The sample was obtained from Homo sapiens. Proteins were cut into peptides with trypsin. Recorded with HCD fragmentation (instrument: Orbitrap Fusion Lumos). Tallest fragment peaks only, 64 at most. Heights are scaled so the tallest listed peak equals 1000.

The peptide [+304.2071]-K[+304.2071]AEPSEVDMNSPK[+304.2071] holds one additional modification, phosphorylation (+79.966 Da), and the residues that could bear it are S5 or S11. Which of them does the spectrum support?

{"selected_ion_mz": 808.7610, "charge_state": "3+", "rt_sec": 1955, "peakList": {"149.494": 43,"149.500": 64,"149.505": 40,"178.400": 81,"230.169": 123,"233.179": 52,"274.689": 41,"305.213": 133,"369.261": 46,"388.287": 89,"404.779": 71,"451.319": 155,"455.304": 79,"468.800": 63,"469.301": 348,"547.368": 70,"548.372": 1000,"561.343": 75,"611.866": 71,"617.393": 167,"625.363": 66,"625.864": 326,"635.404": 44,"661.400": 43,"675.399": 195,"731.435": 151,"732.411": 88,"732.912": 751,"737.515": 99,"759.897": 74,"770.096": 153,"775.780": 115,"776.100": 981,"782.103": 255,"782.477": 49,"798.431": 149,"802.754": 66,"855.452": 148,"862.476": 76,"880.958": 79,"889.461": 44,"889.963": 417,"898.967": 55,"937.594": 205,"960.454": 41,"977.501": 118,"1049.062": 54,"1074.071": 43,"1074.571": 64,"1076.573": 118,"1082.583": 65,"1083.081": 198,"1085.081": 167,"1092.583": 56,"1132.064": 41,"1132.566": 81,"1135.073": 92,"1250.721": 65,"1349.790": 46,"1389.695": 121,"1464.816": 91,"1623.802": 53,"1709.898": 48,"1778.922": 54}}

The peptide is [+304.2071]-K[+304.2071]AEPSEVDMNS[+79.9663]PK[+304.2071], with the modification on S11. b6++ at 625.864, b7++ at 675.399 and b8++ at 732.912: consistent with S11, not with S5.

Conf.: confident
What each peak is: 451.32 is y1, 548.37 is y2, 274.69 is y2++, 960.45 is y5, 737.52 is b1, 369.26 is b1++, 404.78 is b2++, 937.59 is b3, 469.30 is b3++, 561.34 is b5++, 1250.72 is b6, 625.86 is b6++, 1349.79 is b7, 675.40 is b7++, 1464.82 is b8, 732.91 is b8++, 798.43 is b9++, 1709.90 is b10, 855.45 is b10++, 617.39 is y3-H3PO4, 731.44 is y4-H3PO4, 862.48 is y5-H3PO4, 977.50 is y6-H3PO4, 1076.57 is y7-H3PO4, 1389.70 is y10-H3PO4, 1778.92 is b11-H3PO4, 889.96 is b11-H3PO4++, 776.10 is prec-H3PO4+++, 802.75 is prec-H2O+++, 305.21 is intact tag